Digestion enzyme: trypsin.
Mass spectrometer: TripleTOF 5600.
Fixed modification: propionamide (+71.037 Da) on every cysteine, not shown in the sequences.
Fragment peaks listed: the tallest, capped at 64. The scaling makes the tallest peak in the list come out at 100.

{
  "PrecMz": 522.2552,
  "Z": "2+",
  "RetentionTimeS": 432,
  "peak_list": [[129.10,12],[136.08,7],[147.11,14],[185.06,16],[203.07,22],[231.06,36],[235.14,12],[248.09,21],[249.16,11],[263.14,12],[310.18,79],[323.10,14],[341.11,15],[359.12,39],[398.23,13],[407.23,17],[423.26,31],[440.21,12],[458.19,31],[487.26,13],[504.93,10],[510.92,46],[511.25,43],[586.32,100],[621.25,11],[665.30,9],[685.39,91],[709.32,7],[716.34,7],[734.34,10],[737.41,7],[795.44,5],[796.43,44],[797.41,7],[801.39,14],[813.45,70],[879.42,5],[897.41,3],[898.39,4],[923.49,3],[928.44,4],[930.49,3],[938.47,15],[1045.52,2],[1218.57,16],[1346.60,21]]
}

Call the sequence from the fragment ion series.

At charge 2+, a precursor m/z of 522.2552 gives a neutral mass of 1042.496 Da.

y ladder from the C-terminus, baseline water + proton = 19.018:
y1 147.11: +128.09 = K
y2 310.18: +163.07 = Y
y3 423.26: +113.08 = L/I
y4 586.32: +163.06 = Y
y5 685.39: +99.07 = V
y6 813.45: +128.06 = Q
The last y ion falls 230.05 short of MH+, which corresponds to a gap consistent with D + D

b ladder, starting at 1.007 for a proton, read from the N-terminus:
b2 231.06: +230.05 = a gap consistent with D + D
b3 359.12: +128.06 = Q
b4 458.19: +99.07 = V
b5 621.25: +163.06 = Y
b6 734.34: +113.09 = L/I
b7 897.41: +163.07 = Y
Gap from the last b ion to MH+ - H2O: 128.08 = K

These steps get as far as {230.05}QVYLYK, leaving the gaps open. L stands for leucine or isoleucine, which have the same mass.

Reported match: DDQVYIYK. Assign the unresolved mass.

The gap of 230.05 is DD, calculated 230.054.
Calculated mass 1042.497 Da; observed 1042.496 Da.

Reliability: 99%
Peak annotations: y4 at 586.32 | y5 at 685.39 | y2 at 310.18 | y6 at 813.45 | y6-NH3 at 796.43 | b3 at 359.12 | b2 at 231.06 | y3 at 423.26 | b4 at 458.19 | a2 at 203.07 | y6++ at 407.23 | b3-H2O at 341.11 | y1 at 147.11 | internal-VY-CO at 235.14 | internal-VY at 263.14 | y1-H2O at 129.10 | b5 at 621.25 | b6 at 734.34 | imm. Y at 136.08 | b7 at 897.41